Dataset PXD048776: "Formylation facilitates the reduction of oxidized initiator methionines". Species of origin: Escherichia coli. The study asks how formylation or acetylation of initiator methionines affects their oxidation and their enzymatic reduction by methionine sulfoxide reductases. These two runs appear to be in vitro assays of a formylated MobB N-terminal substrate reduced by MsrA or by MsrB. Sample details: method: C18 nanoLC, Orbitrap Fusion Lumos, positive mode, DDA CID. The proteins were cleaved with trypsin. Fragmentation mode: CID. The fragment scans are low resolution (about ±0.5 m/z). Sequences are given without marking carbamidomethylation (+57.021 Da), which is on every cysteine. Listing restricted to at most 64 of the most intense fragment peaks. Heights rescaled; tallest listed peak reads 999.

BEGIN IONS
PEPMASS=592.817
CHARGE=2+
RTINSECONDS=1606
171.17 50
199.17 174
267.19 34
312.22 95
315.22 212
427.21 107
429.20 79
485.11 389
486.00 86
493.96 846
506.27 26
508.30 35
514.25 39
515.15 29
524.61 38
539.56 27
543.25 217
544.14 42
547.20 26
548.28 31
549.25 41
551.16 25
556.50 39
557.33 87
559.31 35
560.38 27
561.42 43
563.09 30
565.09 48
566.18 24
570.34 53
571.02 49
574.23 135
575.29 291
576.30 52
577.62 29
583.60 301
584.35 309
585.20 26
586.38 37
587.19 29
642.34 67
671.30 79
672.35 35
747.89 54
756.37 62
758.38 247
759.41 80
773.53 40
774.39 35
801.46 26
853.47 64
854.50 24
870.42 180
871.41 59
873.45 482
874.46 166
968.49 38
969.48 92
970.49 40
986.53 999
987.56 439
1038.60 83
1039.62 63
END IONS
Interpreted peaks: 315.22: y3 +PAK, 429.20: y4 +N, 543.25: y5 +N, 671.30: y6 +Q, 758.38: y7 +S, 873.45: y8 +D, 986.53: y9 +L, 493.96: y9++, 199.17: b2 +VV, 312.22: b3 +L, 427.21: b4 +D, 514.25: b5 +S, 642.34: b6 +Q, 756.37: b7 +N, 870.42: b8 +N, 1038.60: b10 +PA, 968.49: y9-H2O, 969.48: y9-NH3, 853.47: b8-NH3, 171.17: a2, 583.60: p-H2O++, 544.14: y5 isotope, 672.35: y6 isotope, 759.41: y7 isotope, 854.50: b8-NH3 isotope, 871.41: b8 isotope, 874.46: y8 isotope, 970.49: y9-NH3 isotope, 987.56: y9 isotope, 1039.62: b10 isotope
Ranked matches:
1. VVLDSQNNPAK (confidence 99%)
Formula: C50H85N15O18
Calculated monoisotopic mass: 1183.6197 Da
Share of listed intensity explained: 71%
Backbone bonds with an ion: 8 of 10
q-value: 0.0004
From protein: Ribose import binding protein RbsB (rbsB, P02925)
Residues: 60-70
Taxon: Escherichia coli
Termini: one end was not made by the enzyme